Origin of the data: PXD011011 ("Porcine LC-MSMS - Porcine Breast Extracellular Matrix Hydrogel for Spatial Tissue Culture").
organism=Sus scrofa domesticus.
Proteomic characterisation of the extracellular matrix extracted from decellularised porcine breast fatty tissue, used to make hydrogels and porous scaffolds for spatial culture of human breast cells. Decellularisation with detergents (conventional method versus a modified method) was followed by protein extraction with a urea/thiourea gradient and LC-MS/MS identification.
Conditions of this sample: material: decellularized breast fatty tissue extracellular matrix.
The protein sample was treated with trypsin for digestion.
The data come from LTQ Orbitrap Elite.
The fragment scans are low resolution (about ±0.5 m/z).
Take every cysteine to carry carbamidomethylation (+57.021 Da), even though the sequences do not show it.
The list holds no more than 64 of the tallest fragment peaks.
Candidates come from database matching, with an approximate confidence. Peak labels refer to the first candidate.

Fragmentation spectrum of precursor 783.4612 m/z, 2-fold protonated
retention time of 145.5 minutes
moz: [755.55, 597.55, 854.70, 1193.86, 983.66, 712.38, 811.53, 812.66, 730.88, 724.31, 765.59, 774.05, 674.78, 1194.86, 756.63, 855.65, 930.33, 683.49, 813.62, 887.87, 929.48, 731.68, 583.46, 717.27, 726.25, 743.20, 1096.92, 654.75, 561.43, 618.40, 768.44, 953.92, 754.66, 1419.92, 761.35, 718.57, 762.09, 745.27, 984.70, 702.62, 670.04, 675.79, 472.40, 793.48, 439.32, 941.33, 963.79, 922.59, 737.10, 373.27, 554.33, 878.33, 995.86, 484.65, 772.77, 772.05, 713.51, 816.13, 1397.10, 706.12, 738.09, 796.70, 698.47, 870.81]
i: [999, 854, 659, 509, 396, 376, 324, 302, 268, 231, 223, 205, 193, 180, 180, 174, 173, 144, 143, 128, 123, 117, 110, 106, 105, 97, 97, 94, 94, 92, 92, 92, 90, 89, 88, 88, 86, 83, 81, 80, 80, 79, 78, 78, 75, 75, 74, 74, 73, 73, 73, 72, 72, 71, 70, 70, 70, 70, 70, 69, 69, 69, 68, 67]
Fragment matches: 472.40 y4, 755.55 y7 +PSV, 854.70 y8 +V, 983.66 y9 +E, 1096.92 y10 +L, 1193.86 y11 +P, 597.55 y11 2+, 698.47 y13 2+ +SD, 583.46 b6, 712.38 b7 +E, 811.53 b8 +V, 1419.92 b14, 793.48 b8-H2O, 713.51 b7 isotope, 756.63 y7 isotope, 855.65 y8 isotope, 984.70 y9 isotope, 1194.86 y11 isotope
Likeliest peptide: GISDPLEVPSVVIIK, 99%
Modified residues: none
Elemental formula: C72H124N16O22
Mass error: +0.2 ppm
Bond coverage: 8 of 14
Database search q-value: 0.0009
Precursor neutral mass: 1564.908 Da
Stretches of unproven order: G1-I2, S3-D4, P9-V11, V12-I14